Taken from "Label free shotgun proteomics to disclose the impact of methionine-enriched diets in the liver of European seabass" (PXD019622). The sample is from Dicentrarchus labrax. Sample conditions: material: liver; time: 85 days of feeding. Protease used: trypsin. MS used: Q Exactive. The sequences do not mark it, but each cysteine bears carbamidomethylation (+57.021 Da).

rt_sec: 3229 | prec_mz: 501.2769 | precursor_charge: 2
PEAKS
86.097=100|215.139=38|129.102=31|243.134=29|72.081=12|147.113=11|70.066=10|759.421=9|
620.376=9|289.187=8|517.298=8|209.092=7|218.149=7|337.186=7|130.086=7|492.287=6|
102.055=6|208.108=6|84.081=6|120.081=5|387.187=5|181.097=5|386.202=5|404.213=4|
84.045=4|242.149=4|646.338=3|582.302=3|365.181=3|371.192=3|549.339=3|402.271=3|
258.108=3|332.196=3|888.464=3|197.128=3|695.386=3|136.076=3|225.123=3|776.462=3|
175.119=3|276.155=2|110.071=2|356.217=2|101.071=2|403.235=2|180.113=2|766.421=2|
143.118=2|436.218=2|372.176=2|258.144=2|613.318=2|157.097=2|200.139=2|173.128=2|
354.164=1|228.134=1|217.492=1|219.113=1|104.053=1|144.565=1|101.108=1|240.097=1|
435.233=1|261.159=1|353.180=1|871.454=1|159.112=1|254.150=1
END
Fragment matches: {"imm(E-18)": 84.05, "imm(K-17)": 84.08, "imm(L/I)": 86.10, "imm(Q)": 101.07, "imm(K)": 101.11, "imm(E)": 102.06, "y1-18": 129.10, "y1-17": 130.09, "y1": 147.11, "a2": 215.14, "b2-18": 225.12, "internal QE-18": 240.10, "internal IQ": 242.15, "b2": 243.13, "internal QE": 258.11, "y2-18": 258.14, "y2": 276.16, "internal EIQ-18": 353.18, "internal ELE-18": 354.16, "b3": 356.22, "internal EIQ": 371.19, "internal ELE": 372.18, "y3-18": 386.20, "y3-17": 387.19, "y3": 404.21, "y4": 517.30, "y5": 646.34, "y6": 759.42, "y7": 888.46}
Proposed sequence: IELEIQEK
Conf.: 0.99
Modified residues: none; Molecular formula: C44H76N10O16; Precursor error: -4.8 ppm; Intensity explained: 68%; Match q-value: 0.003; Source protein: Leucine--tRNA ligase, cytoplasmic (LOC127363473, A0A8C4GK88)